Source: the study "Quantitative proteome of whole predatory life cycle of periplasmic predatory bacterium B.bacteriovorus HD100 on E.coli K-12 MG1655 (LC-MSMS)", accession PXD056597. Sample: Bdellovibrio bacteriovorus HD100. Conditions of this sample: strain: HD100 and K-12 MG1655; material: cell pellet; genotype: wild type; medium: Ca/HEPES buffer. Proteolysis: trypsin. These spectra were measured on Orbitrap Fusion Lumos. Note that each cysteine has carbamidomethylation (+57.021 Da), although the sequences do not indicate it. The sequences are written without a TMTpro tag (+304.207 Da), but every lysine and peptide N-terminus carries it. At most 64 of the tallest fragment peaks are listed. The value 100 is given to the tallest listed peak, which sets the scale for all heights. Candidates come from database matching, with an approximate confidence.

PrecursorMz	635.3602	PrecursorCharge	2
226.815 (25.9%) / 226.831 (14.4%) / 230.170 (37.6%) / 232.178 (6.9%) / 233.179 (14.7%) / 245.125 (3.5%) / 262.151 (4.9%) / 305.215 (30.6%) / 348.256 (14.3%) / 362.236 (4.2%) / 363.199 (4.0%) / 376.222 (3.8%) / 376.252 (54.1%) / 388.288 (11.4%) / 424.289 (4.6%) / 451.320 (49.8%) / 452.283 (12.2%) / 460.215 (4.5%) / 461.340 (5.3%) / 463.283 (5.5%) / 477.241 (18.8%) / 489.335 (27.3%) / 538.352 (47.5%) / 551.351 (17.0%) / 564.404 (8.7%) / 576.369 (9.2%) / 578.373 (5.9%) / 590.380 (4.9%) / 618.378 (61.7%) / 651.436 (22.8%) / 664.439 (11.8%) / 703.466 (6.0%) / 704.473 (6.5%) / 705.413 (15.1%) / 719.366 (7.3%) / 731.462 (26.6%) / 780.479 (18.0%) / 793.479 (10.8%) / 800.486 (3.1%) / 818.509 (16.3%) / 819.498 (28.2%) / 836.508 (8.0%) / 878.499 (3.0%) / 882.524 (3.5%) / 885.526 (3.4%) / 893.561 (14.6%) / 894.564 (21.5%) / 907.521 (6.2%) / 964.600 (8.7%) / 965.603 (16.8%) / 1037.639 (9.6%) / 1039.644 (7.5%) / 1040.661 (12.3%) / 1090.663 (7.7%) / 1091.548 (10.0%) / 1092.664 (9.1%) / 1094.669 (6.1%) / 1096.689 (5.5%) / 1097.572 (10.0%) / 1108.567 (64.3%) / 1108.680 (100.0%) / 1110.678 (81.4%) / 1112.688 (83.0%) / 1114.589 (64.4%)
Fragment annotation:
y2 +SR 262.151
y3 +T 363.199
y4 +N 477.241
y6 +LE 719.366
b1 +F 452.283
b2 +V 551.351
b3 +L 664.439
b4 +E 793.479
b5 +N 907.521
y2-NH3 245.125
y4-NH3 460.215
a1 424.289
whole tag 305.215
Suggested sequence: FVLENTSR (0.90)
Chemical formula: C50[13C]7H93N13[15N]2O17; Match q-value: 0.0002; From protein: Uncharacterized protein (Bd2430, Q6MKG3); Precursor neutral mass: 1268.706 Da; Order not shown by the fragments: S7-R8